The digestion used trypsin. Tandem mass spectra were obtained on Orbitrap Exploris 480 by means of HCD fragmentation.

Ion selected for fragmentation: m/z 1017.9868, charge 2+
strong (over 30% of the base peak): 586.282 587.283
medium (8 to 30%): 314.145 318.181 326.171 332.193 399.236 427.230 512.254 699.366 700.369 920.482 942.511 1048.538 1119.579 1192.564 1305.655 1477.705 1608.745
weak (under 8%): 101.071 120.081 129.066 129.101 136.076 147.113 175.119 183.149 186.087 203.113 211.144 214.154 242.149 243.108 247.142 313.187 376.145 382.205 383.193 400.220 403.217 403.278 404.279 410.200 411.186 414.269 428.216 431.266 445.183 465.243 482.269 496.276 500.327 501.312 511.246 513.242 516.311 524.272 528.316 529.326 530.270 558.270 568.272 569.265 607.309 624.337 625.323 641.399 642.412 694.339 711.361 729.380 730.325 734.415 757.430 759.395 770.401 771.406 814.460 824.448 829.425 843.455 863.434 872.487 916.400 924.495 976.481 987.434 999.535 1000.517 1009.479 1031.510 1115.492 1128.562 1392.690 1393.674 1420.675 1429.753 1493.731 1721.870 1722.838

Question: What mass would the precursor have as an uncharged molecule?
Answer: The calculation (m/z − 1.00728) × 2 returns 2033.959 Da.

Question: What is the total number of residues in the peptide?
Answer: Length: 20 residues.

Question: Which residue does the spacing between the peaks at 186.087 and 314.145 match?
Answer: The separation is 128.058, consistent with glutamine (Q) at residue mass 128.059.

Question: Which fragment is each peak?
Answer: 147.113 [y1], 332.193 [y3], 516.311 [y5], 734.415 [y7], 920.482 [y9], 1048.538 [y10], 1119.579 [y11], 1305.655 [y12], 1420.675 [y13], 1477.705 [y14], 1608.745 [y15], 129.066 [b2], 186.087 [b3], 314.145 [b4], 427.230 [b5], 558.270 [b6], 916.400 [b9], 987.434 [b10], 1115.492 [b11], 129.101 [y1-H2O], 1031.510 [y10-NH3], 410.200 [b5-NH3], 101.071 [a2], 399.236 [a5], 1009.479 [parent-NH3^2], 243.108 [internal GGQ], 120.081 [F immonium]

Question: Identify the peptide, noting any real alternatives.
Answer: AGGQIMGDWAQGEFALAGQK
Reliability: 99%
Apparently also in the isolation window: QLADITSLPGM[Oxidation]ENFSPVAK, 2+, precursor 1017.52. Ions: 242.149 [b2], 313.187 [b3], 414.269 [y4], 428.216 [b4], 729.380 [b7], 1192.564 [y11], 1493.731 [y14]